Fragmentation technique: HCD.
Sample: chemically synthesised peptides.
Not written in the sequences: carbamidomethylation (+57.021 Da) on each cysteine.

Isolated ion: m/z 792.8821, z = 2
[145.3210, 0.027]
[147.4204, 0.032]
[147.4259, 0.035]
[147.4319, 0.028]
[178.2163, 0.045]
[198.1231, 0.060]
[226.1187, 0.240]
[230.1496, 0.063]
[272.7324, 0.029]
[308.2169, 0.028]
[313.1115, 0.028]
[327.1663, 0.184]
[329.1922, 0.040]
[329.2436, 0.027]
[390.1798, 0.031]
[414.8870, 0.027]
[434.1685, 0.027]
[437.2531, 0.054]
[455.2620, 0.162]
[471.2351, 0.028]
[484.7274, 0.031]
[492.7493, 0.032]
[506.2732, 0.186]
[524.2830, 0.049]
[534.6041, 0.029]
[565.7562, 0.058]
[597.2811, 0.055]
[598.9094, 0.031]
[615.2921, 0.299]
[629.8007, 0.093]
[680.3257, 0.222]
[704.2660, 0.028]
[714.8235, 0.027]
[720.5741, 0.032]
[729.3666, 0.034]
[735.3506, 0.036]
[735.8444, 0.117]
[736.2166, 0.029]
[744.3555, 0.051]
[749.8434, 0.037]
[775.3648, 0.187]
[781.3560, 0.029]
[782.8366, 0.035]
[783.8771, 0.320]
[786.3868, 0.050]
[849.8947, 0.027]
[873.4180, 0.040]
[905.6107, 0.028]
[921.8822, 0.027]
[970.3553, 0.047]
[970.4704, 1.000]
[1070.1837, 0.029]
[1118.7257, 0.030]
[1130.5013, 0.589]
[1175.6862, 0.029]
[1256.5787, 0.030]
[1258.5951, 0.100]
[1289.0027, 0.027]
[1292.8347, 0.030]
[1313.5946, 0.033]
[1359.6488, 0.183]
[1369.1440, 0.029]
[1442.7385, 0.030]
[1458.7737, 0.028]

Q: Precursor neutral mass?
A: 1583.750 Da, calculated as (m/z − 1.00728) × 2.

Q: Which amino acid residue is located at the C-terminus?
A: R = arginine.

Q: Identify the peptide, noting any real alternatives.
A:
1) PQTKCPSGGQSQGPR - 99%

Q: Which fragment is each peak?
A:
a2: 198.1231
b2: 226.1187
internal-TK: 230.1496
b3: 327.1663
y3: 329.1922
internal-TKC: 390.1798
b4-18: 437.2531
b4: 455.2620
y11^2+: 565.7562
b5-18: 597.2811
b5: 615.2921
y12^2+: 629.8007
y13^2+: 680.3257
y7: 729.3666
y14-18^2+: 735.3506
y14-17^2+: 735.8444
y14^2+: 744.3555
precursor-18^2+: 783.8771
y8: 786.3868
y9: 873.4180
y10: 970.4704
y11: 1130.5013
b12: 1256.5787
y12: 1258.5951
b13: 1313.5946
y13: 1359.6488

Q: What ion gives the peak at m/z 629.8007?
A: Assignment for m/z 629.8007: y12^2+, i.e. the last 12 residues (KCPSGGQSQGPR), charge 2+.

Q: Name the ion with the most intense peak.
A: The identity of the m/z 970.4704 peak is y10: the last 10 residues (PSGGQSQGPR), charge 1+.